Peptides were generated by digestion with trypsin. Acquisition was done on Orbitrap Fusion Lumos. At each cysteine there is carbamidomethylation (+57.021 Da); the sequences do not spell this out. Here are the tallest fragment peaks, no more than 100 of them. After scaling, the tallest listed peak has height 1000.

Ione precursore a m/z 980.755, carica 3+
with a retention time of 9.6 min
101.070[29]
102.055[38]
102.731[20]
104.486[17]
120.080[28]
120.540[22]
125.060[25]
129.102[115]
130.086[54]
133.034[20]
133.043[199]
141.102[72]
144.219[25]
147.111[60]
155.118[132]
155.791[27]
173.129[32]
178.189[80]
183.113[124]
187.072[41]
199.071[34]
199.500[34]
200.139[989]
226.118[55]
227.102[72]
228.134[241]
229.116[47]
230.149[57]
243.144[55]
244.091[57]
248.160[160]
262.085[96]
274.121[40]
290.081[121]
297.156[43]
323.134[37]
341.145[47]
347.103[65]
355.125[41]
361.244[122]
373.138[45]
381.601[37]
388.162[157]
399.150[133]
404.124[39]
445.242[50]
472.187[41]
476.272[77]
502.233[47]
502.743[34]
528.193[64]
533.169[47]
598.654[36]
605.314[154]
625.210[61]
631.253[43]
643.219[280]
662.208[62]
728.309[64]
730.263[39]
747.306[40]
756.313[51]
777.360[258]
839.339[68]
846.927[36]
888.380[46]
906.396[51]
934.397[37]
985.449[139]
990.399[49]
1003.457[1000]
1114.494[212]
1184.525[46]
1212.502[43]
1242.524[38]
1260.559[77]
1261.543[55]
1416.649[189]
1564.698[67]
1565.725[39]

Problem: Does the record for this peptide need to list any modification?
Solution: Negative.

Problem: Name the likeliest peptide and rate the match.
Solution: NICEGGEEMDNKFGVEQPEGDEDLTK
Chance of being right: 99%

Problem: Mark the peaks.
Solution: {"101.070": "imm(Q)", "102.055": "imm(E)", "120.080": "imm(F)", "129.102": "y1-H2O", "130.086": "y1-NH3", "133.043": "imm(C(cam))", "147.111": "y1", "187.072": "int EG", "200.139": "a2", "226.118": "int QP", "227.102": "int PE", "228.134": "b2", "229.116": "int VE", "230.149": "y2-H2O", "243.144": "int NK", "244.091": "int EGG", "248.160": "y2", "262.085": "int CE-CO", "274.121": "int IC", "290.081": "int CE", "347.103": "int CEG", "361.244": "y3", "373.138": "int EGGE", "388.162": "b3", "399.150": "int PEGD", "404.124": "int CEGG", "476.272": "y4", "502.233": "y9 2+", "528.193": "int PEGDE", "605.314": "y5", "631.253": "b6", "643.219": "int PEGDED", "777.360": "y7", "906.396": "y8", "985.449": "y9-H2O", "1003.457": "y9", "1114.494": "y10-NH3", "1260.559": "y11", "1416.649": "y13"}

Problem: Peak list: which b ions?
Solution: b2, b3 and b6.

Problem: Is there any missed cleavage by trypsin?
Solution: Yes, 1; the enzyme did not cut after K12.